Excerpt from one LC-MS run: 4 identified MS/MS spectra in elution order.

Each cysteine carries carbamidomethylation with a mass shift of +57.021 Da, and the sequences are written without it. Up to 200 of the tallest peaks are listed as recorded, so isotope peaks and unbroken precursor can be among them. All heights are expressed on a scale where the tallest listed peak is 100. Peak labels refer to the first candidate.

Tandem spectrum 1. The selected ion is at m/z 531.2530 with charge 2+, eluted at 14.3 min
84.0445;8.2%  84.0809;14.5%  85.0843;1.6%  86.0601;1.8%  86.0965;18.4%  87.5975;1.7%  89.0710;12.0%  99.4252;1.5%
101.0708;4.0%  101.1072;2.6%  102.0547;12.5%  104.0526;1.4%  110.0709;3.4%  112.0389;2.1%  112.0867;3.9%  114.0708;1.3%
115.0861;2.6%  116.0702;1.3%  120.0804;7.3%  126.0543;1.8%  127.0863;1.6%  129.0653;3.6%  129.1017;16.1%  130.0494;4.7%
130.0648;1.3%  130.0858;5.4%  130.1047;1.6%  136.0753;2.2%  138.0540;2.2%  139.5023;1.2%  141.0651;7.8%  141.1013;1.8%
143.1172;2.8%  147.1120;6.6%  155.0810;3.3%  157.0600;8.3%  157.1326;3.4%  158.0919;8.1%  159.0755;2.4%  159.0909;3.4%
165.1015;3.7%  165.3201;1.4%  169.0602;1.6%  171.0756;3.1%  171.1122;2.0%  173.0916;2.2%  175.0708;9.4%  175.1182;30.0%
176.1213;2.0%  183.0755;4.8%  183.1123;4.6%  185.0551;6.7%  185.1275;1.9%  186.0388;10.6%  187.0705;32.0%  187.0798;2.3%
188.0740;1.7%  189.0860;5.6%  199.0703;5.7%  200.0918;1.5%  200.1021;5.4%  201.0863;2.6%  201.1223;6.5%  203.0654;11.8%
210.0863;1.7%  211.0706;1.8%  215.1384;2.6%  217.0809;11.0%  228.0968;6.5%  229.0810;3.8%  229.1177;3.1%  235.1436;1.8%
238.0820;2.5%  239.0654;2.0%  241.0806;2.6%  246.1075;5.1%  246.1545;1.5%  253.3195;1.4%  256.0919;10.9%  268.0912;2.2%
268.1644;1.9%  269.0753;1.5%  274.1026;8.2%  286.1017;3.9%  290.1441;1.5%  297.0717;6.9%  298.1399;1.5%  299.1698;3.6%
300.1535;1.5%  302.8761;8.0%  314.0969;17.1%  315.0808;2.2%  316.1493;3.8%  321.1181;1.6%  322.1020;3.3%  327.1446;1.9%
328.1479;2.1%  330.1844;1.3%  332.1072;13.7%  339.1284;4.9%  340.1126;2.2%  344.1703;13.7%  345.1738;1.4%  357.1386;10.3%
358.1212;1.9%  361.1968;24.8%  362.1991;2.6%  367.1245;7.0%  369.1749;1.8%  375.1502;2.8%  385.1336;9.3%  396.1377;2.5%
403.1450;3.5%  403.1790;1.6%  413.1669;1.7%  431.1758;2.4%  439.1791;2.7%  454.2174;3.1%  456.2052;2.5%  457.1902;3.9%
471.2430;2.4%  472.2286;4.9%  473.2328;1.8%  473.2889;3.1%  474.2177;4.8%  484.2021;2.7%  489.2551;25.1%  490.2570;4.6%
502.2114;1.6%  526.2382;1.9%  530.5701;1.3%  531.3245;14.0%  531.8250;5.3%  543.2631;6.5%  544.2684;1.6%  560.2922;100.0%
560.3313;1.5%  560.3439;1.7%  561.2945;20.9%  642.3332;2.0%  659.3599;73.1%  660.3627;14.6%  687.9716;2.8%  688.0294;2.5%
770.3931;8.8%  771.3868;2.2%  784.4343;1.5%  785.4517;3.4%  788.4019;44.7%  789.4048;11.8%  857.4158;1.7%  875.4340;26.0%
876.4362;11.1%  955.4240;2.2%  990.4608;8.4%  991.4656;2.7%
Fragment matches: y4+ (560.2922), y5+ (659.3599), y6+ (788.4019), b2+ (187.0705), y1+ (175.1182), y7+ (875.4340), y3+ (489.2551), y2+ (361.1968), y4+ iso1 (561.2945), int(N[Deamidated]SE-H2O) (314.0969), y5+ iso1 (660.3627), int(N[Deamidated]SE) (332.1072), y2-NH3+ (344.1703), imm(E) (102.0547), int(N[Deamidated]S) (203.0654), y6+ iso1 (789.4048), y7+ iso1 (876.4362), int(SE) (217.0809), b3-H2O+ (256.0919), int(N[Deamidated]S-CO) (175.0708), b4-H2O+ (385.1336), y6-H2O+ (770.3931), y8+ (990.4608), imm(E-H2O) (84.0445), b3+ (274.1026), y1-NH3+ (158.0919), int(N[Deamidated]S-H2O) (185.0551), int(EV-CO) (201.1223), y4-NH3+ (543.2631), int(SE-H2O) (199.0703), int(SE-CO) (189.0860), int(AQ) (200.1021), a3+ (246.1075), y3-NH3+ (472.2286), a5+ (474.2177), y3+ iso1 (490.2570), imm(Q) (101.0708), imm(R-NH3) (112.0867), int(SEV) (316.1493), int(VAQ) (299.1698), b4+ (403.1450), imm(W) (159.0909), int(EV) (229.1177), int(VA-CO) (143.1172), a4+ (375.1502), y8+ iso1 (991.4656), b5-H2O+ (484.2021), y2+ iso1 (362.1991), int(N[Deamidated]SEV) (431.1758), y3-H2O+ (471.2430), a2+ (159.0755), y1+ iso1 (176.1213), y5-NH3+ (642.3332), int(VA) (171.1122), y3-NH3+ iso1 (473.2328), y7-H2O+ (857.4158), b2+ iso1 (188.0740), y4-NH3+ iso1 (544.2684), b5+ (502.2114), b2-H2O+ (169.0602), int(SEV-H2O) (298.1399), int(EVA) (300.1535), y2-NH3+ iso1 (345.1738), y5++ (330.1844)
First choice: AN[Deamidated]SEVAQWR (secure, 99%)

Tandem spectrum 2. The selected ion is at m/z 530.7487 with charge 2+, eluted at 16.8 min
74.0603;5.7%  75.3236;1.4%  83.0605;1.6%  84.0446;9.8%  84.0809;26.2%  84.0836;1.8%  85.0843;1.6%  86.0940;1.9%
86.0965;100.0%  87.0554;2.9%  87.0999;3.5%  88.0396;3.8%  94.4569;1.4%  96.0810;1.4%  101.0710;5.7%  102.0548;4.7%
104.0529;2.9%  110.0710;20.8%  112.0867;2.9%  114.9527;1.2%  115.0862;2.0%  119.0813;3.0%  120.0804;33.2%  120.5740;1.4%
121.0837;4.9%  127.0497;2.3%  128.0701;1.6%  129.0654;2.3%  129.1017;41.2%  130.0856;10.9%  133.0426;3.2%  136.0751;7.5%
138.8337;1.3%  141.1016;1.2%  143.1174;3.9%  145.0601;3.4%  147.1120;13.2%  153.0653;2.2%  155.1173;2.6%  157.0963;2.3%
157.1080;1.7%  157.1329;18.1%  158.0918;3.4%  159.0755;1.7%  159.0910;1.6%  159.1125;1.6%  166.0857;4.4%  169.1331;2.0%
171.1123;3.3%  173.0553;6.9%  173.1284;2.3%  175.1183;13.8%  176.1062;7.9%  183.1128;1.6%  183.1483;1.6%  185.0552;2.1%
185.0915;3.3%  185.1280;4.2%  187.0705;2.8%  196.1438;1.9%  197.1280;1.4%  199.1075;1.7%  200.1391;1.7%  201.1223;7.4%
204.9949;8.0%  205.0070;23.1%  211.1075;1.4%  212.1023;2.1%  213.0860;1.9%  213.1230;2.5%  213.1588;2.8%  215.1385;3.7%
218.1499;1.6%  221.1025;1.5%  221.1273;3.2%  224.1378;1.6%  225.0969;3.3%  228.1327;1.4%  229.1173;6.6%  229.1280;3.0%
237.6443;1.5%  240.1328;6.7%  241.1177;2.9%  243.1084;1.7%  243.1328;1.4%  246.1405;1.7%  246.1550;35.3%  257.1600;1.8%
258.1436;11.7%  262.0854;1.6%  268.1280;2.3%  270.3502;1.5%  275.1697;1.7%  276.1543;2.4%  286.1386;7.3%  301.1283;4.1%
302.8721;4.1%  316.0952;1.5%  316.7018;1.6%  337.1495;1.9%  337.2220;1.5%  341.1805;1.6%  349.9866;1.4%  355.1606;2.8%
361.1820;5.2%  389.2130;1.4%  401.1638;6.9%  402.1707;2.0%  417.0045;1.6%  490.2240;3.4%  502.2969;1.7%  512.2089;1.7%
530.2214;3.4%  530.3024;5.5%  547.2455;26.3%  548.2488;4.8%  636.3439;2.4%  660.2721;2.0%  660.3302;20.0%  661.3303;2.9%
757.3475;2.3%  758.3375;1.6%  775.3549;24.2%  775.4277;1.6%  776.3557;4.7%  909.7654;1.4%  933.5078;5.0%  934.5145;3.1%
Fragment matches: imm(L/I) (86.0965), y2+ (246.1550), y5+ (547.2455), y7+ (775.3549), y6+ (660.3302), y1+ (175.1183), a3+ (258.1436), imm(E-H2O) (84.0446), int(LD-CO) (201.1223), b3+ (286.1386), b2+ (173.0553), b4+ (401.1638), int(LD) (229.1173), y3+ (361.1820), y5+ iso1 (548.2488), imm(E) (102.0548), y7+ iso1 (776.3557), int(GL-CO) (143.1174), a1+ (88.0396), imm(L/I) iso1 (87.0999), y4+ (490.2240), y1-NH3+ (158.0918), a2+ (145.0601), int(GL) (171.1123), y2-NH3+ (229.1280), imm(R-NH3) (112.0867), y6+ iso1 (661.3303), int(GE) (187.0705), b3-H2O+ (268.1280), y7-H2O+ (757.3475), b4+ iso1 (402.1707), int(GE-CO) (159.0755), y1-H2O+ (157.1080)
First choice: N[Deamidated]GLDLGEDAR (secure, 98%)

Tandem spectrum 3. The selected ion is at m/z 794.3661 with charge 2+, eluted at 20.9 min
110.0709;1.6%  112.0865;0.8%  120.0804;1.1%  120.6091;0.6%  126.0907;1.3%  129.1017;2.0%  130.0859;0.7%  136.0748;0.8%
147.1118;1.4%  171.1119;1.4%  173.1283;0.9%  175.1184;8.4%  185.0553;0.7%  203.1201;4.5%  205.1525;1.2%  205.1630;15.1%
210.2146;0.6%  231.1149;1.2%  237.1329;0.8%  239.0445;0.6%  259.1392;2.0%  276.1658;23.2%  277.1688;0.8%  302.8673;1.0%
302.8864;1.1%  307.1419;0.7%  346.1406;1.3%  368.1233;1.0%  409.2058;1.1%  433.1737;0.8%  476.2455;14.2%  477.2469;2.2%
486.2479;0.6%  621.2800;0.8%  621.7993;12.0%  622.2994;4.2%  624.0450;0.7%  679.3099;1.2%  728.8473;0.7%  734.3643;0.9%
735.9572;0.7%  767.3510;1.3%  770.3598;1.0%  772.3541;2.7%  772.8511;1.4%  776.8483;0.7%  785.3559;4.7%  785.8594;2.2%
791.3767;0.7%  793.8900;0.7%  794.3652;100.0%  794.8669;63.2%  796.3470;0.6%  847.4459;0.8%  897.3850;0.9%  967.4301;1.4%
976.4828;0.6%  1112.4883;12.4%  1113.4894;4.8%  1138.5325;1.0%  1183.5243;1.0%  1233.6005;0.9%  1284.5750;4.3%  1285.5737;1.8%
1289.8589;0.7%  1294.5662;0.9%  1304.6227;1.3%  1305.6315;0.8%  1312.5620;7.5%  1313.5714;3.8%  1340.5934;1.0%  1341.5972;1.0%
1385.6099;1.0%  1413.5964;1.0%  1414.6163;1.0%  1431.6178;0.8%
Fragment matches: parent++ (794.3652), parent++ iso1 (794.8669), y2+ (276.1658), y4+ (476.2455), b10+ (1112.4883), y11++ (621.7993), y1+ (175.1184), b12+ (1312.5620), b10+ iso1 (1113.4894), parent-H2O++ (785.3559), a2+ (203.1201), a12+ (1284.5750), y11++ iso1 (622.2994), b12+ iso1 (1313.5714), y4+ iso1 (477.2469), parent-H2O++ iso1 (785.8594), y2-NH3+ (259.1392), a12+ iso1 (1285.5737), b3+ (346.1406), y12++ (679.3099), b2+ (231.1149), y12-NH3+ iso1 (1341.5972), y12-NH3+ (1340.5934), y10-NH3+ (1138.5325), b11+ (1183.5243), y8-NH3+ (897.3850), b12-H2O+ (1294.5662), imm(R-NH3) (112.0865), b4+ (433.1737), y2+ iso1 (277.1688), y13++ (728.8473), y7-NH3+ (796.3470)
First choice: MVDSLQTSLDAETR, carrying a sodium ion in place of a proton (+21.982 Da) at an undetermined site (probable, 90%)

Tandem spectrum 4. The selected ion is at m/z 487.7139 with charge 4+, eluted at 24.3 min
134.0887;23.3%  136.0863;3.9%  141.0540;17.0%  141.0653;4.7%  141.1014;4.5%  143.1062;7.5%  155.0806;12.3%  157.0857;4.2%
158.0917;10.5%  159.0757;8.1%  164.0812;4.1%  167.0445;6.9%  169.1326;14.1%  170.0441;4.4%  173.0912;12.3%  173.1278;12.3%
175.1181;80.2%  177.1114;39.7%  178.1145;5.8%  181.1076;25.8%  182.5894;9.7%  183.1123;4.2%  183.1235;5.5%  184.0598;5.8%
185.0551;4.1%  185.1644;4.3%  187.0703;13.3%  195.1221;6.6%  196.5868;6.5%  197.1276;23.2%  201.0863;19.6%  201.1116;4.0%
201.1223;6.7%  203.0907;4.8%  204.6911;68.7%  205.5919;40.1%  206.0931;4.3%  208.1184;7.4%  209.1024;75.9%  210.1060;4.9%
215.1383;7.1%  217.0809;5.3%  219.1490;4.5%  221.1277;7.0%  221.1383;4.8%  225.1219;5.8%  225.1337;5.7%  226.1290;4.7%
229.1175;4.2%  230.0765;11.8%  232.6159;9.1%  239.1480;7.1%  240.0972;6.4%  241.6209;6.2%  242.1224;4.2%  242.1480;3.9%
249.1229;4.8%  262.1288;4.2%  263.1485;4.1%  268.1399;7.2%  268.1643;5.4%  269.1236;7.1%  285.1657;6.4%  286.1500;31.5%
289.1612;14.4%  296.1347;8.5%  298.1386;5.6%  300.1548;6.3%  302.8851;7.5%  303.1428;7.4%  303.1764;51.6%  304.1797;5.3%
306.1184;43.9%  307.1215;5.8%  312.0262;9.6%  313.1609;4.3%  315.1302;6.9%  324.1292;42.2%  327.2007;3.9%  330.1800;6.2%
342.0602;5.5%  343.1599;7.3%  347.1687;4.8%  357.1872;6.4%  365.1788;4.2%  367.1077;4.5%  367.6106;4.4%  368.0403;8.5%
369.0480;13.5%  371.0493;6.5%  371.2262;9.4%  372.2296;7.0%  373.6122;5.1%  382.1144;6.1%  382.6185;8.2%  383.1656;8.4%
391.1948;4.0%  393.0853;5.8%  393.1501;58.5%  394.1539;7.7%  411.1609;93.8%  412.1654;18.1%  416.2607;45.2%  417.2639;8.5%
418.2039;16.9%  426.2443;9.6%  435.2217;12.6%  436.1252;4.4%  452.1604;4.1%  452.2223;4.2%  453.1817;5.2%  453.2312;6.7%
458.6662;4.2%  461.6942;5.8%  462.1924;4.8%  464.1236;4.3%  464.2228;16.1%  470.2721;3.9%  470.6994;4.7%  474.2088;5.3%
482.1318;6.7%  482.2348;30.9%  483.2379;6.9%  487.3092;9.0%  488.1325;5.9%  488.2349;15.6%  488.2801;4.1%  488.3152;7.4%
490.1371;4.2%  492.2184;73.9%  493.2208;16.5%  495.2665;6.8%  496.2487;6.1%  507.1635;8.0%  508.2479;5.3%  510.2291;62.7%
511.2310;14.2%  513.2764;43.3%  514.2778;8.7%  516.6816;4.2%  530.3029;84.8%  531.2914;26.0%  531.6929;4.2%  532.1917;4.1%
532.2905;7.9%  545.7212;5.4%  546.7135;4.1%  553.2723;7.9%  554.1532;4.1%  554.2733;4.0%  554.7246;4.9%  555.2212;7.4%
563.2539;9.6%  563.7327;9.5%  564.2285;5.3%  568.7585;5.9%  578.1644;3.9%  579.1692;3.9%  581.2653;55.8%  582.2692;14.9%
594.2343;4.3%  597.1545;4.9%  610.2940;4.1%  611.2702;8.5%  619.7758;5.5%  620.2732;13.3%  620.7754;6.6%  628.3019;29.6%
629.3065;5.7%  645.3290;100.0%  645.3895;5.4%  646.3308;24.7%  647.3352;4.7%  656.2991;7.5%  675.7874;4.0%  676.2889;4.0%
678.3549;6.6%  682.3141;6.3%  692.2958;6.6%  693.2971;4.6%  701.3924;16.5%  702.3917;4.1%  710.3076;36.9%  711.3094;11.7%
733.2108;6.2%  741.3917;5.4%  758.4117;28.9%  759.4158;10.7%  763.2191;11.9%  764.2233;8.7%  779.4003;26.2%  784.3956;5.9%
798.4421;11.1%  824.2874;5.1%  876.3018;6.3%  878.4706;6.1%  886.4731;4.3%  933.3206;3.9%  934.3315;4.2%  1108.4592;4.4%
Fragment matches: y5+ (645.3290), b4+ (411.1609), y4+ (530.3029), y1+ (175.1181), b2+ (209.1024), b5-H2O+ (492.2184), b5+ (510.2291), b4-H2O+ (393.1501), b6+ (581.2653), y2+ (303.1764), y3+ (416.2607), b3-H2O+ (306.1184), y4-NH3+ (513.2764), b3+ (324.1292), y2-NH3+ (286.1500), a5+ (482.2348), y5-NH3+ (628.3019), y6+ (758.4117), a2+ (181.1076), y5+ iso1 (646.3308), b4+ iso1 (412.1654), b5-H2O+ iso1 (493.2208), b6+ iso1 (582.2692), b5+ iso1 (511.2310), int(AD) (187.0703), y7-NH3++ (435.2217), b7+ (763.2191), int(DN) (230.0765), y6+ iso1 (759.4158), y1-NH3+ (158.0917), b6-H2O+ (563.2539), y4-NH3+ iso1 (514.2778), b7+ iso1 (764.2233), a3+ (296.1347), y3+ iso1 (417.2639), a4+ (383.1656), int(AD-CO) (159.0757), a6+ (553.2723), b4-H2O+ iso1 (394.1539), int(IDN) (343.1599), a5+ iso1 (483.2379), int(GEQ) (315.1302), int(ID-CO) (201.1223), y2-H2O+ (285.1657), b8+ (876.3018), int(LGE) (300.1548), b7++ (382.1144), b3-H2O+ iso1 (307.1215), y5-NH3+ iso1 (629.3065), y6-NH3+ (741.3917), y2+ iso1 (304.1797), b2+ iso1 (210.1060), y5+ iso2 (647.3352), y7+ (886.4731), b9+ iso1 (934.3315), int(ID) (229.1175), a6+ iso1 (554.2733), int(QI) (242.1480), b9+ (933.3206)
First choice: HADSVAELGEQIDNLQR plus an iron(III) ion in place of three protons (+52.911 Da), site not determined (probable, 90%)

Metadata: The sample was obtained from Mus musculus. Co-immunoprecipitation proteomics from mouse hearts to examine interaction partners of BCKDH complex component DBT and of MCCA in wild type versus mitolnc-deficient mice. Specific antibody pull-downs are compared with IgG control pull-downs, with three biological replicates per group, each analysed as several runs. Experimental condition: treatment: anti-DBT antibody pull-down. The proteins had been digested by trypsin. Spectra from Q Exactive, fragmentation method HCD.